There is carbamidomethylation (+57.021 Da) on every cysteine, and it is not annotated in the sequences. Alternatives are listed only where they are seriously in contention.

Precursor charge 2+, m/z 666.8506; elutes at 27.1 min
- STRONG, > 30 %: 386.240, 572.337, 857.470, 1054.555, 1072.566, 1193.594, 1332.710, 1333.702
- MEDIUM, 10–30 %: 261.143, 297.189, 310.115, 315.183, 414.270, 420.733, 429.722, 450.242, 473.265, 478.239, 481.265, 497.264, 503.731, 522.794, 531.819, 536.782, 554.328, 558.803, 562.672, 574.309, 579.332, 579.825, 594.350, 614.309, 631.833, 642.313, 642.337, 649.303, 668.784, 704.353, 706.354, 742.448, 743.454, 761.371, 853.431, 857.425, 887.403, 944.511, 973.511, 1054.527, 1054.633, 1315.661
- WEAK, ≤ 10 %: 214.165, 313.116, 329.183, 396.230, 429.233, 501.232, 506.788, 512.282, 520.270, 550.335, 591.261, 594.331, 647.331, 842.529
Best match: SKVASVGLDSQIE
Confidence in the match: almost certain, 99%
Modified residues: none
Calculated monoisotopic mass: 1331.6933 Da
Cleavages seen: 8 of 12
Taxon: Caulobacter vibrioides
Cleavage: one end was not made by the enzyme
Residues whose order the peaks leave open: S1-A4, I12-E13
Peaks accounted for:
261.143  y2
297.189  b3-H2O
315.183  b7^2+
329.183  int. SQI
386.240  b4
420.733  b9-NH3^2+
429.233  b9^2+
473.265  b5
536.782  b11^2+
554.328  b6-H2O
572.337  b6
591.261  y5
704.353  y6
742.448  b8
761.371  y7
857.470  b9
944.511  b10
1054.555  b11-H2O
1072.566  b11

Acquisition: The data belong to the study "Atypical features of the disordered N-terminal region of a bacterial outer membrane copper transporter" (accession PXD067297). Sample: Caulobacter vibrioides NA1000. Digestion: trypsin. The data come from timsTOF Pro.